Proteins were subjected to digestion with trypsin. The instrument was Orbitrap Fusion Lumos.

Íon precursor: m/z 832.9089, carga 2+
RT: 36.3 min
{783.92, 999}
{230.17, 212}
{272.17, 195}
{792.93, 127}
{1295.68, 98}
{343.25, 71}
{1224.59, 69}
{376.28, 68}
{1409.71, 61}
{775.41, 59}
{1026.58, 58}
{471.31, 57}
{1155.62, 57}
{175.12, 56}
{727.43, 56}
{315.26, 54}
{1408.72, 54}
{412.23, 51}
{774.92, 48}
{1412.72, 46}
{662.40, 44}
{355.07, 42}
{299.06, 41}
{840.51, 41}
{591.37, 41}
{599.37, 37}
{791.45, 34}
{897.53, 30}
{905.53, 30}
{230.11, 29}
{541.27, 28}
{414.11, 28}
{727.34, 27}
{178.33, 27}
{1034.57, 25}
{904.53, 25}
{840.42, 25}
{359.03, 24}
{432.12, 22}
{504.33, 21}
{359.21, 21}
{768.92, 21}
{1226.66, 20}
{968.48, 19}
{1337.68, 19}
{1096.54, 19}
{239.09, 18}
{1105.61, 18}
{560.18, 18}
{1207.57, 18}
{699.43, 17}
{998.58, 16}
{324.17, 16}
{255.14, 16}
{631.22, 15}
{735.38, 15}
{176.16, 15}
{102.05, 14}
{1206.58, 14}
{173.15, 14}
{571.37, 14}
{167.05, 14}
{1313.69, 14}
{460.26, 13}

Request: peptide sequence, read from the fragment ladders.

Precursor: m/z 832.9089; charge: 2+; neutral mass: 1663.803 Da.

Reading the b ions from the N-terminus, with a proton (1.007) as the start:
b1 343.25: +342.24 = L/I with the terminal +229.16
b2 471.31: +128.06 = Q
b3 599.37: +128.06 = Q
b4 727.43: +128.06 = Q
b5 840.51: +113.08 = L/I
b6 897.53: +57.02 = G
b7 1026.58: +129.05 = E
b8 1155.62: +129.04 = E
b9 1226.66: +71.04 = A
Beyond the last b ion, up to the whole peptide (MH+, less water): 420.14 = an unresolved gap

From these steps alone: [TMT6plex]-LQQQLGEEA[420.14 Da]. Any L could be I.

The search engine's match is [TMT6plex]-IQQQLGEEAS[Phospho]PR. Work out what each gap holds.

420.14: S[Phospho]PR, 420.152 by calculation
Whole peptide: calculated 1663.813 Da, measured 1663.803.

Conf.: 0.90
Ions assigned: y1 (175.12) | y2 (272.17) | b1 (343.25) | b2 (471.31) | b3 (599.37) | b4 (727.43) | b5 (840.51) | b6 (897.53) | b7 (1026.58) | b8 (1155.62) | b9 (1226.66) | y2-NH3 (255.14) | y4-H3PO4 (412.23) | y5-H3PO4 (541.27) | y7-H3PO4 (727.34) | y8-H3PO4 (840.42) | y9-H3PO4 (968.48) | y10-H3PO4 (1096.54) | y11-H3PO4 (1224.59) | b10-H3PO4 (1295.68) | a1 (315.26) | a3 (571.37) | a4 (699.43) | a7 (998.58) | p-H3PO4 2+ (783.92) | immonium E (102.05) | cleaved tag (230.17)